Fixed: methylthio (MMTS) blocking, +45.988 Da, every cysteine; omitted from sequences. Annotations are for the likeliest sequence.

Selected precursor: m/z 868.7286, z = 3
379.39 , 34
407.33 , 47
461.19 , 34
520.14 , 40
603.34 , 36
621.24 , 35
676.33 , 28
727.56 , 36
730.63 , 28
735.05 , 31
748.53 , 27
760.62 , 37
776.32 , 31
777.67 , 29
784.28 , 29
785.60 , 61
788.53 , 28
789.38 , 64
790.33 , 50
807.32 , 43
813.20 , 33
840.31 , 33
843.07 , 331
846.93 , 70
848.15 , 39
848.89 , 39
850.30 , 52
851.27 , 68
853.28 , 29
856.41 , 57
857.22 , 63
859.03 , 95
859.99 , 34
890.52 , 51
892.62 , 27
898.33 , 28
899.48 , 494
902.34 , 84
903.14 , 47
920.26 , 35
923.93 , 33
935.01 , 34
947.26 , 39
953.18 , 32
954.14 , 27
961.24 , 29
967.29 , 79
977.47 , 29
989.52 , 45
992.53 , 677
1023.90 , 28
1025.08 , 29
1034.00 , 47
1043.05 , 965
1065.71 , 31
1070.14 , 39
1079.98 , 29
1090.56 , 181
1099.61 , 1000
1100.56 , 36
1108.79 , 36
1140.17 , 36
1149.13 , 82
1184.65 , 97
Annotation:
1099.61,y18(2+)
1043.05,y17(2+)
992.53,y16(2+)
899.48,y15(2+)
843.07,y14(2+)
1090.56,y18-H2O(2+)
1184.65,y20(2+)
902.34,b8-H2O
1149.13,y19(2+)
789.38,b7-H2O
903.14,b8-H2O+i
807.32,b7
520.14,b5
621.24,b6
Call: CSAVLTWLDTNSLAEKEEYEEK
Confidence: 99%
Runners-up: n/a
Modified residues: only the fixed ones
Precursor mass error: -5.0 ppm
Intensity explained: 68%
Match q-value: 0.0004
Neutral mass: 2603.164 Da

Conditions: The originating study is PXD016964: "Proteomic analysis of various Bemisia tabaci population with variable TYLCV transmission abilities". Sample source (organism): Bemisia tabaci. Adults ground in liquid nitrogen, TCA-acetone precipitation, urea solubilisation, DTT reduction, MMTS blocking, trypsin digestion, SPE desalting; nanoLC C18 on LTQ Orbitrap Velos, top-10 DDA, triplicate injections with blanks. Protease used: trypsin. The data come from LTQ Orbitrap Velos. The fragment scans are low resolution (about ±0.5 m/z).